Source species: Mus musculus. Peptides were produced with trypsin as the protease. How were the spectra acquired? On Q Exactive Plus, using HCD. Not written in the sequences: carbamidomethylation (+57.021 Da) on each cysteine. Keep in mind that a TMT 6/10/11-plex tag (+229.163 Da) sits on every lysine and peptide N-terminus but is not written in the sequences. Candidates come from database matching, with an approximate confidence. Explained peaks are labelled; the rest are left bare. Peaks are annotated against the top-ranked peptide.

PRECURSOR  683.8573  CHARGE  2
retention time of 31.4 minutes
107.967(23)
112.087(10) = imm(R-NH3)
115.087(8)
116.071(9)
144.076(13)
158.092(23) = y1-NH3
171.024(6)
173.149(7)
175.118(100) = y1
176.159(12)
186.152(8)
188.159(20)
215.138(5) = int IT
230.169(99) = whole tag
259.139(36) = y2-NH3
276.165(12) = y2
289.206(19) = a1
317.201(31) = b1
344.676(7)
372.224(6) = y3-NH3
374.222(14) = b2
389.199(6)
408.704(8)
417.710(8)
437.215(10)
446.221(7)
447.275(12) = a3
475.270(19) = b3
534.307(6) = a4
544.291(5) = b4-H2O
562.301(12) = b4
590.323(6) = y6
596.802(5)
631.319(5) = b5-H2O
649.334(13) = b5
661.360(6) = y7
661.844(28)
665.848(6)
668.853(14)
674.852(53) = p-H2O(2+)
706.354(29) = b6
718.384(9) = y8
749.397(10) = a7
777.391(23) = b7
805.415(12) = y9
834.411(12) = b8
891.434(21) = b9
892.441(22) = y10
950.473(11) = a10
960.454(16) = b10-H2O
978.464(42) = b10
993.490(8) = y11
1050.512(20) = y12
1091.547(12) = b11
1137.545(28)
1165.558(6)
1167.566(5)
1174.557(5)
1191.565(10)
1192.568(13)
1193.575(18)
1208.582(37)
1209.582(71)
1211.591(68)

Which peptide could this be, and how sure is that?
SGTSSGAGGSITR (prob. 99%)

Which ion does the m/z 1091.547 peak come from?
m/z 1091.547 is labelled b11, which refers to the first 11 residues (SGTSSGAGGSI), charge 1+.

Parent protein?
Nuclear receptor corepressor 2 (Ncor2, Q9WU42), residues 1482 to 1494.